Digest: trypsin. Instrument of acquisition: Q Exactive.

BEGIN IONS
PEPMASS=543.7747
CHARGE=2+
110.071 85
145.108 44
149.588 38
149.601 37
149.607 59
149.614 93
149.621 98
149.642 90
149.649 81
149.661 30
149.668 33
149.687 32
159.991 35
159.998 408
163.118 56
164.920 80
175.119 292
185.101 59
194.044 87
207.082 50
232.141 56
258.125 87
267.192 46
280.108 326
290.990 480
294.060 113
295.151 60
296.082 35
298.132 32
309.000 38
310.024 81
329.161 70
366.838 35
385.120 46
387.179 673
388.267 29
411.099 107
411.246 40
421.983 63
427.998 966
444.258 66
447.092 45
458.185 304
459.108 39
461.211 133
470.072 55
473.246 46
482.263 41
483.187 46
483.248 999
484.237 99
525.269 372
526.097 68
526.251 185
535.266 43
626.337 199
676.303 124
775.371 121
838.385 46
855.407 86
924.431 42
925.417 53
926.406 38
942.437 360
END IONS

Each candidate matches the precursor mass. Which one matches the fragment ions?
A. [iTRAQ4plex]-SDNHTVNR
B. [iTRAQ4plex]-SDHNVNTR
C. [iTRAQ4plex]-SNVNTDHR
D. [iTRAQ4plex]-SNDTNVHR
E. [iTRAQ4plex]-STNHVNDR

D; [iTRAQ4plex]-SNDTNVHR. Count the b and y ions that match: 5 for A, 3 for B, 4 for C, 8 for D and 3 for E.

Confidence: very high, 98%
Annotation: imm(H) (110.07), cleaved tag (145.11), y1 (175.12), b1 (232.14), y2-17 (295.15), b2-17 (329.16), y3 (411.25), b3 (461.21), precursor-17^2 (535.27), y5 (626.34), b5 (676.30), b6 (775.37), y7-17 (838.39), y7 (855.41)